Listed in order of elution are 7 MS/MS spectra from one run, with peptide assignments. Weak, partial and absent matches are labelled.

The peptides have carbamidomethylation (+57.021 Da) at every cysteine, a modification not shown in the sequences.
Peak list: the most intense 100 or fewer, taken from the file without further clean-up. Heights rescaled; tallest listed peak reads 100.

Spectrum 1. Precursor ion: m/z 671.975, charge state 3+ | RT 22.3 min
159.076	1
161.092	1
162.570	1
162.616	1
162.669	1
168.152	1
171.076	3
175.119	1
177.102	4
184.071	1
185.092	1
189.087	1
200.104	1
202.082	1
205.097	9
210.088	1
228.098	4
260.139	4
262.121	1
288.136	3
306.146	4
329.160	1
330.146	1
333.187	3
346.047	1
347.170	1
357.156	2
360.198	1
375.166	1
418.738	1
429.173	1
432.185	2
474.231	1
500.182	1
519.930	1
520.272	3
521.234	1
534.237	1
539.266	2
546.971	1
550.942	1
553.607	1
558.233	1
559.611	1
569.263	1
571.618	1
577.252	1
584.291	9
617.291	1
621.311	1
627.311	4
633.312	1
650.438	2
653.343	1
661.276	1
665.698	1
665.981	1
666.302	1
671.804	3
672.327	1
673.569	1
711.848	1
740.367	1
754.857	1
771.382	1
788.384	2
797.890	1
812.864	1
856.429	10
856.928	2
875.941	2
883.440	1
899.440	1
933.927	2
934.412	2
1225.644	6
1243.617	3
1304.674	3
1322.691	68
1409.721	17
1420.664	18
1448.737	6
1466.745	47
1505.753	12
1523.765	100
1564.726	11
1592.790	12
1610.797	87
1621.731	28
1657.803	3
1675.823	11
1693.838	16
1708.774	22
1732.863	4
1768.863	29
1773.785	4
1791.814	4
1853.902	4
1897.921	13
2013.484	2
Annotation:
- y1 +R, 175.119
- y3 +TG, 333.187
- y4 +S[+79.9663], 500.182
- y10++, 569.263
- y13 +PSV, 1420.664
- y15 +GS, 1564.726
- y16 +G, 1621.731
- y17 +S, 1708.774
- y19++ +GT, 933.927
- b2 +FG, 205.097
- b3 +T, 306.146
- b11, 934.412
- y5-H3PO4, 539.266
- y8-H3PO4, 883.440
- y10-H3PO4++, 520.272
- y12-H3PO4, 1225.644
- y13-H3PO4, 1322.691
- y14-H3PO4, 1409.721
- y15-H3PO4, 1466.745
- y16-H3PO4, 1523.765
- y17-H3PO4, 1610.797
- y18-H2O, 1791.814
- y18-H3PO4++, 856.429
- y19-H3PO4, 1768.863
- b3-H2O, 288.136
- b4-H2O, 375.166
- b5-H2O, 432.185
- a2, 177.102
- prec-H2O+++, 665.981
- prec-NH3+++, 666.302
- internal GT, 159.076
- internal TS-CO, 161.092
- internal TS-H2O, 171.076
- internal SGG-H2O, 184.071
- internal SP, 185.092
- internal TS, 189.087
- internal SGG, 202.082
- y18-H3PO4++ iso1, 856.928
Sequence: FGTSGGSPSVGVTSRHS[+79.9663]TGR, probability 0.70; or FGTSGGSPSVGVTS[+79.9663]RHSTGR, probability 0.15; or FGTSGGSPSVGVT[+79.9663]SRHSTGR, probability 0.10

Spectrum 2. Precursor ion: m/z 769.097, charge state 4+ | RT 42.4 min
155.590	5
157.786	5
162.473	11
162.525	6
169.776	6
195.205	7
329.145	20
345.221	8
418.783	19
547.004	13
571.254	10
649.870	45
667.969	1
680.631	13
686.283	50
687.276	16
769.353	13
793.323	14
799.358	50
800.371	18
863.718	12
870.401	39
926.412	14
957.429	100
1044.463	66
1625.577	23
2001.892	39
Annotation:
- y4, 571.254
- y5 +D, 686.283
- y6 +L, 799.358
- y7 +A, 870.401
- y8 +S, 957.429
- y9 +S, 1044.463
- b3 +AEQ, 329.145
Sequence: AEQLKNEGNNHMKEENYSSALDCYTK, probability 0.90
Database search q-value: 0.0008

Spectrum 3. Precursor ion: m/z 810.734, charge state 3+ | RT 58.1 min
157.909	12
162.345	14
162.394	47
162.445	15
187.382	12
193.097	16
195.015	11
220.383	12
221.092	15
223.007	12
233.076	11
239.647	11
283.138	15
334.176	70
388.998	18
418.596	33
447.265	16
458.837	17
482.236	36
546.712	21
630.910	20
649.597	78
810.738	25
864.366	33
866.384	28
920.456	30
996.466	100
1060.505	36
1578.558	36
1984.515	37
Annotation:
- y4, 482.236
- y9, 996.466
- b2 +GY, 221.092
- b3 +L, 334.176
- b4 +L, 447.265
- a2, 193.097
Sequence: GYLLLLTHNNKS[+79.9663]PSKSDYGSR, probability 0.80; or GYLLLLT[+79.9663]HNNKSPSKSDYGSR, probability 0.05

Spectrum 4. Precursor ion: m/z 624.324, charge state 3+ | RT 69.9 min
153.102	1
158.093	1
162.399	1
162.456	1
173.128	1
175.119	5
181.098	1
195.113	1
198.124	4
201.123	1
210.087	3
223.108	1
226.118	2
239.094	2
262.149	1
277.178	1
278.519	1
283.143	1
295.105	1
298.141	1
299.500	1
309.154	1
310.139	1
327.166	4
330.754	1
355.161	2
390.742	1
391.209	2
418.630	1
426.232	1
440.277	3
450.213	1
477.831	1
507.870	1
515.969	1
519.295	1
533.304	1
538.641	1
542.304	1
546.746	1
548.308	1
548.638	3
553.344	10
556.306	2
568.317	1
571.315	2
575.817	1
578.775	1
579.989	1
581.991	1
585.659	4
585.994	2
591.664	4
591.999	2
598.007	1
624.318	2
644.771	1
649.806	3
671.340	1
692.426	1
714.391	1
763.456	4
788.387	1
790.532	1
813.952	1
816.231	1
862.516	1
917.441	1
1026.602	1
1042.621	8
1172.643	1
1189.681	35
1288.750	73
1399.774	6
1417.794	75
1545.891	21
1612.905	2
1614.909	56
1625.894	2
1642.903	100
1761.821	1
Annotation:
- y1 +R, 175.119
- y5, 553.344
- y5++, 277.178
- y7++ +AR, 390.742
- y8++ +V, 440.277
- y9 +Y, 1042.621
- y10 +F, 1189.681
- y11 +V, 1288.750
- y12 +E, 1417.794
- y13 +K, 1545.891
- y13+++, 515.969
- y1-NH3, 158.093
- y6-NH3, 692.426
- y7-NH3, 763.456
- y8-NH3, 862.516
- y12-H2O, 1399.774
- y14-H2O, 1614.909
- prec-H3PO4+++, 591.664
- internal PP, 195.113
- prec-H3PO4+++ iso1, 591.999
Sequence: AS[+79.9663]SKEVFYVARPPLAR, probability 0.75; or ASS[+79.9663]KEVFYVARPPLAR, probability 0.20

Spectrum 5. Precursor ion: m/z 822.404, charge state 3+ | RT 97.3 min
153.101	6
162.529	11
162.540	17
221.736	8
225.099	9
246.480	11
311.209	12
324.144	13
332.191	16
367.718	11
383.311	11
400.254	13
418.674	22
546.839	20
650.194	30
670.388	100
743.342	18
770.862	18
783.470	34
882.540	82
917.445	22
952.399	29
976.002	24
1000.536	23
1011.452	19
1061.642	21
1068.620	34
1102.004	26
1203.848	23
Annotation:
- y3 +NAK, 332.191
- y7, 670.388
- y8 +L, 783.470
- y9 +V, 882.540
- y10 +W, 1068.620
- b14-H3PO4++, 743.342
- internal HW, 324.144
Sequence: LSSESQHGGS[+79.9663]PIHWVLPAGINAK, probability 0.75; or LSSES[+79.9663]QHGGSPIHWVLPAGINAK, probability 0.05

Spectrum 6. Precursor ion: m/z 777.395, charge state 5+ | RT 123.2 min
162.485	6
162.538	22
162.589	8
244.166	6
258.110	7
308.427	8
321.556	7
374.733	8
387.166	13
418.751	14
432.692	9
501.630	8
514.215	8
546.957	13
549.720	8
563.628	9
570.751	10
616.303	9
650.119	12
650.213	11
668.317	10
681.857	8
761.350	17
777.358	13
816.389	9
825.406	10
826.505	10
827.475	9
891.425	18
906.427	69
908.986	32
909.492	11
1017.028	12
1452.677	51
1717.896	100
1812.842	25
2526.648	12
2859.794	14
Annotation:
- y8, 826.505
- y16, 1717.896
- y17++ +V, 908.986
- b9++, 570.751
- b12 +LQA, 1452.677
- b13-H2O++, 761.350
- y17++ iso1, 909.492
Sequence: KVHEEEMQELQASLQASQVSVEM[+15.9949]DVSKPDLAVALK, probability 0.60

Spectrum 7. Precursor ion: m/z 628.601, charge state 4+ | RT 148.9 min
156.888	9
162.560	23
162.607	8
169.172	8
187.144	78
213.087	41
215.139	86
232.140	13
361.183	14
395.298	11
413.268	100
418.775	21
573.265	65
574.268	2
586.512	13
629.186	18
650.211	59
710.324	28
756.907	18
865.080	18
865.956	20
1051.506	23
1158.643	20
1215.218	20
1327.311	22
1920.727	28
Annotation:
- y2 +GR, 232.140
- y3 +E, 361.183
- y5 +PD, 573.265
- y6 +H, 710.324
- y15++, 865.956
- b2 +TL, 215.139
- a2, 187.144
- internal PD, 213.087
- y5 iso1, 574.268
Sequence: TLIPDIKPLQELVVELHPDEGR, probability 0.90
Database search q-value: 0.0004

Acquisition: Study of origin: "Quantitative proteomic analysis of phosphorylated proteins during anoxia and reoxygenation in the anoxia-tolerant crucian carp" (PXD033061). The origin of the sample is Carassius carassius. Recorded for this sample: material: brain; extract: phosphopeptides (TiO2 enrichment). The peptides come from proteins digested with trypsin. The measurements were made on Q Exactive.